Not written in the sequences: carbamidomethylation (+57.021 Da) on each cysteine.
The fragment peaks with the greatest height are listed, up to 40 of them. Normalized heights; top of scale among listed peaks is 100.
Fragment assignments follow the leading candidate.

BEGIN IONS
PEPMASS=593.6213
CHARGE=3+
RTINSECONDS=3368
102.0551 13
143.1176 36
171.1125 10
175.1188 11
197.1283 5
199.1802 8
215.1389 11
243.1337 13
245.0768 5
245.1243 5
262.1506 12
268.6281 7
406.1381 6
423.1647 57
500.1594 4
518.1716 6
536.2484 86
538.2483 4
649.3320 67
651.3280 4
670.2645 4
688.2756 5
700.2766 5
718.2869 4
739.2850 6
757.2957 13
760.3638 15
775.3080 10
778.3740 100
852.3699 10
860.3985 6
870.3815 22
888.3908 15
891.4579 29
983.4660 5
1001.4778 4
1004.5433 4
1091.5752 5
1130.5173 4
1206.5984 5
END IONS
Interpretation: no peptide assigned

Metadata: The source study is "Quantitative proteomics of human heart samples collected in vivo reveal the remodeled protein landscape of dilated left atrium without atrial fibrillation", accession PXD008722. The sample was obtained from Homo sapiens. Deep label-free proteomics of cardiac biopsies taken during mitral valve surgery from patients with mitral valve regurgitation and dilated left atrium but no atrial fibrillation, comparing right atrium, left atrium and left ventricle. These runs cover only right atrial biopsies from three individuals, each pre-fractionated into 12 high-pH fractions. Recorded for this sample: material: right atrium biopsy; clinical group: mitral valve regurgitation; fraction: 11. Cleaved with trypsin. MS/MS on Q Exactive, fragmentation by HCD.